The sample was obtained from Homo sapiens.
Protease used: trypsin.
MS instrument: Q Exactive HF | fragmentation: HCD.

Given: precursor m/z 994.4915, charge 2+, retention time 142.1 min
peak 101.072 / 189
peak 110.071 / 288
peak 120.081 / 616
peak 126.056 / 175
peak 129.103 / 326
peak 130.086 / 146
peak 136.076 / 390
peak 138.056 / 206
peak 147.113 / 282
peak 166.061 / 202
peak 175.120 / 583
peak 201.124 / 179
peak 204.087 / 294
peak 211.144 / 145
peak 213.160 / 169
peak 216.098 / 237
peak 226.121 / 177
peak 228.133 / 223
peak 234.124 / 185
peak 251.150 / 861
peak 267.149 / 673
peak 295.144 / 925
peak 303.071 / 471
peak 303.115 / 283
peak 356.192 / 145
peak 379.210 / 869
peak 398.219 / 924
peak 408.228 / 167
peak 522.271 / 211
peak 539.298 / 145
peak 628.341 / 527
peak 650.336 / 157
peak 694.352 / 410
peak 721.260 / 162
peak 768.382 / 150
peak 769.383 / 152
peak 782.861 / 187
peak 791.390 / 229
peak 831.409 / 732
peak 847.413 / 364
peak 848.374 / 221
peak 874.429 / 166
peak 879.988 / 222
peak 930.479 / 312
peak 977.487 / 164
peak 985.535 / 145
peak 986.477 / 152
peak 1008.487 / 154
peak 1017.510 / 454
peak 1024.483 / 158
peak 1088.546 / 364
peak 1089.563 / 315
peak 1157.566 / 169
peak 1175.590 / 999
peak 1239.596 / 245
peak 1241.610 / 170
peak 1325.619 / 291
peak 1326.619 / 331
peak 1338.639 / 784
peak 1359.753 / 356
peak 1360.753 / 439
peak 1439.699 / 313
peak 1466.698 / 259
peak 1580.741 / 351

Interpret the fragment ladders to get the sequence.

Precursor m/z = 994.4915, charge = 2+, neutral mass = 1986.968 Da.

y series, read from the C-terminus, starting from water plus a proton (19.018):
y1 175.120: +156.102 = R
y3 379.210: +204.090 = a mass that would fit F + G
y(n) 694.352: +315.142 = an unresolved gap
y(n) 831.409: +137.057 = H
y(n) 930.479: +99.070 = V
y(n) 1017.510: +87.031 = S
y(n) 1088.546: +71.036 = A
y(n) 1175.590: +87.044 = S
y(n) 1338.639: +163.049 = Y
y(n) 1466.698: +128.059 = Q
y(n) 1580.741: +114.043 = N
The gap from the last y ion to the whole peptide (MH+) is 407.23, which corresponds to an unresolved gap

b ions in order from the N-terminus, measured from a proton (1.007):
b2 295.144: +294.137 = maybe F + F
b3 408.228: +113.084 = L/I
b4 522.271: +114.043 = N
b5 650.336: +128.065 = Q
b(n) 1157.566: +507.230 = an unresolved gap

The steps fix (294.137 Da)LNQYSASVH(315.142 Da)(204.090 Da)R, where a mass stands for residues that they leave open. L = Leu or Ile.

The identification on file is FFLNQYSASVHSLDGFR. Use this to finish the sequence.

294.137 Da is FF, whose residues add up to 294.137.
315.142 Da is SLD, whose residues add up to 315.143.
204.090 Da is GF, whose residues add up to 204.090.
Its calculated mass is 1986.959 Da, and the precursor gives 1986.968.

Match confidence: very high
Fragment matches:
101.07  imm. Q
110.07  imm. H
120.08  imm. F
136.08  imm. Y
175.12  y1+
201.12  int SL
228.13  int LN
267.15  a2+
295.14  b2+
356.19  int LNQ
379.21  y3+
408.23  b3+
522.27  b4+
650.34  b5+
694.35  y6+
831.41  y7+
847.41  y15++
930.48  y8+
1017.51  y9+
1088.55  y10+
1157.57  b10+
1175.59  y11+
1338.64  y12+
1466.70  y13+
1580.74  y14+